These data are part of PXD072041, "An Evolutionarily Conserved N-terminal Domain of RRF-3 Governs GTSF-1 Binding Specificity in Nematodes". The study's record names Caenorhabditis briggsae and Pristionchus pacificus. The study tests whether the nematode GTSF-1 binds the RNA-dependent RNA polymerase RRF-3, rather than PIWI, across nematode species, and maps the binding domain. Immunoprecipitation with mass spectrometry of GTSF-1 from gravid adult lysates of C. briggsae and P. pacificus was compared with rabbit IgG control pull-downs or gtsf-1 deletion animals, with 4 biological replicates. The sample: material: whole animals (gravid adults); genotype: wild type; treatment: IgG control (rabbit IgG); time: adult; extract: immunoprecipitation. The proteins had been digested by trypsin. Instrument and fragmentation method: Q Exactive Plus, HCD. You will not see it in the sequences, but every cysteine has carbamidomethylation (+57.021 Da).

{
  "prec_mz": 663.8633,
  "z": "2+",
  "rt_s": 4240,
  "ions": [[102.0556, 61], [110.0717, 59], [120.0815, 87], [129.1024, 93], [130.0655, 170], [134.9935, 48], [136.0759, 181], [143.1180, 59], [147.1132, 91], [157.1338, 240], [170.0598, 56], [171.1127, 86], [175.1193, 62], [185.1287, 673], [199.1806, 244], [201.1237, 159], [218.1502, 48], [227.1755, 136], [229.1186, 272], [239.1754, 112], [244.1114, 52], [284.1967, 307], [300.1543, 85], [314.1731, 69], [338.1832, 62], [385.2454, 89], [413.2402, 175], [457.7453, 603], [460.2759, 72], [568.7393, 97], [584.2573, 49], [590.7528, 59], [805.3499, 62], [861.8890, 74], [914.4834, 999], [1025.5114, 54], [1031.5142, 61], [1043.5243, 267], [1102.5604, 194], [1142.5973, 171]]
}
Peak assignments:
* 147.1132 = y1+ +K
* 218.1502 = y2+ +A
* 460.2759 = y4+ +EL
* 914.4834 = y8+
* 457.7453 = y8++
* 1043.5243 = y9+ +E
* 1142.5973 = y10+ +V
* 185.1287 = b2+ +LA
* 284.1967 = b3+ +V
* 413.2402 = b4+ +E
* 129.1024 = y1-H2O+
* 201.1237 = y2-NH3+
* 1025.5114 = y9-H2O+
* 157.1338 = a2+
* 385.2454 = a4+
* 143.1180 = internal AV-CO
* 171.1127 = internal AV
* 229.1186 = internal VE
* 300.1543 = internal AVE
* 314.1731 = internal ELA
* 584.2573 = internal PEEVE
* 102.0556 = immonium E
ID: LAVEPEEVELAK [confident]
Mods: none
Molecular formula: C59H99N13O21
Calculated mass: 1325.7078 Da
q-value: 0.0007
Organism: Pristionchus pacificus
Measured neutral mass: 1325.712 Da
Order not shown by the fragments: L1-A2, P5-V8, E9-L10